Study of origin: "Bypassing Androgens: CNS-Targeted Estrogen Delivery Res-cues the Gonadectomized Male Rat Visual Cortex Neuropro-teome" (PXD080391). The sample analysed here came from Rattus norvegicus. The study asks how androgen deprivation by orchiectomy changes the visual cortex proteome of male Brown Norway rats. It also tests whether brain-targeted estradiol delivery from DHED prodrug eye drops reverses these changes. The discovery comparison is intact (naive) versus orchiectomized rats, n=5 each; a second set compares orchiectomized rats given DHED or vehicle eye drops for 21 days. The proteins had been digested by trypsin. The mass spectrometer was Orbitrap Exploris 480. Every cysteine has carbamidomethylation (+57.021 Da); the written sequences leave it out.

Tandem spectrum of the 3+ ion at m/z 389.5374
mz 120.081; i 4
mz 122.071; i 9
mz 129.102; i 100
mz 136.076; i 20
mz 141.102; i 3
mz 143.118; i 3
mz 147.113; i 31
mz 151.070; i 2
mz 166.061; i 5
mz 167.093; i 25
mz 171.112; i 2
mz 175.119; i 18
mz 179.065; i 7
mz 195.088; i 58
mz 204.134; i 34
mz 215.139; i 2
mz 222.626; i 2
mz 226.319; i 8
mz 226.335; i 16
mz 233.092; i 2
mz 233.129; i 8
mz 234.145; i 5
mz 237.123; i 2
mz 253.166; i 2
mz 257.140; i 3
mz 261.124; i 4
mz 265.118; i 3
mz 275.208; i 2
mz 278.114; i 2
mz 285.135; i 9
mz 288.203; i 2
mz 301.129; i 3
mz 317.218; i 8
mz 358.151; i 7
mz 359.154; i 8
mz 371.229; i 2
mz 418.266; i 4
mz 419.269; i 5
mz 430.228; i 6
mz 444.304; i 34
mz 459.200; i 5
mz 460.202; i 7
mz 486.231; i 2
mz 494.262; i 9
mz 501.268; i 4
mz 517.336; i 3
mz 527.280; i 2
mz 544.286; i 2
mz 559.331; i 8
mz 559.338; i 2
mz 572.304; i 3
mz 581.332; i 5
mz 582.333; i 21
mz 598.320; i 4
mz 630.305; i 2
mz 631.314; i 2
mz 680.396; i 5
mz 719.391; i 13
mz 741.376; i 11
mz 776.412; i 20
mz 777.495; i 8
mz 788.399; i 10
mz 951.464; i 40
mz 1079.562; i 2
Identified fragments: 175.12 y1+ +R, 444.30 y3+ +IR, 559.33 y4+ +D, 788.40 y6+ +ND, 951.46 y7+ +Y, 1079.56 y8+ +K, 136.08 Imm-Y
Peptide call: SKYNDDIRR 90%
Mods: none; Chemical formula: C48H79N17O17; Calculated monoisotopic mass: 1165.5840 Da; Mass error: +5.5 ppm; Share of listed intensity explained: 20%; Bonds covered: 6 of 8; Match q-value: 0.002; Source protein: Mitochondrial fission 1 protein (Fis1, P84817); Protein positions: 45-53; Protein's organism: Rattus norvegicus; Neutral mass: 1165.590 Da
Probably co-isolated: GHYTIGK [z=2] - 147.11 y1+, 195.09 b2+, 204.13 y2+, 317.22 y3+, 358.15 b3+, 418.27 y4+, 459.20 b4+, 581.33 y5+